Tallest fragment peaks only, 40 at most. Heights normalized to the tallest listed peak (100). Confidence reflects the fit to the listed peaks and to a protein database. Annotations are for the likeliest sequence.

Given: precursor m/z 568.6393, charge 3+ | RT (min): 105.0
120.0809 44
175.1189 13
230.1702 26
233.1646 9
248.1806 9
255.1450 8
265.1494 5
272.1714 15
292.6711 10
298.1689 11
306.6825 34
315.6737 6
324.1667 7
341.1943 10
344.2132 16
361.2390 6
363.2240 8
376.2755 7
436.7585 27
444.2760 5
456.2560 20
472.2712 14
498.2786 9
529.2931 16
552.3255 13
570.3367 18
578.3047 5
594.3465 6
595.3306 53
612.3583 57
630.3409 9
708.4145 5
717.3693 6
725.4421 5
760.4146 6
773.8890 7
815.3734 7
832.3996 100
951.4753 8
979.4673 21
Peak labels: 120.0809 [imm(F)], 175.1189 [y1+], 230.1702 [cleaved tag], 255.1450 [y2-NH3+], 272.1714 [y2+], 298.1689 [y5-NH3++], 306.6825 [y5++], 341.1943 [int. PSR], 344.2132 [b1+], 363.2240 [y6++], 436.7585 [y7++], 444.2760 [a2+], 472.2712 [b2+], 498.2786 [y4-NH3+], 529.2931 [b3+], 594.3465 [y5-H2O+], 595.3306 [y5-NH3+], 612.3583 [y5+], 630.3409 [b4+], 708.4145 [y6-NH3+], 717.3693 [b5+], 725.4421 [y6+], 815.3734 [b6-NH3+], 832.3996 [b6+], 951.4753 [a7+], 979.4673 [b7+]
Matches:
* [TMT6plex]-NQGTSDFLPSRPR, probability 99%
Modifications: a TMT 6/10/11-plex tag on the N-terminus
Error: +0.4 ppm
Share of listed intensity explained: 81%
Backbone bonds with an ion: 10 of 12
Protein match: Protein-lysine 6-oxidase (LOX, P28300)
Position in protein: 271-283
Species: Homo sapiens
Order not fixed by the main ion series: P9-R11

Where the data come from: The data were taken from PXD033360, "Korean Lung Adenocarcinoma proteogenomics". The sample was sourced from Homo sapiens. Protease for the digest: trypsin. The peptide ions were fragmented by HCD; the mass spectrometer was Q Exactive.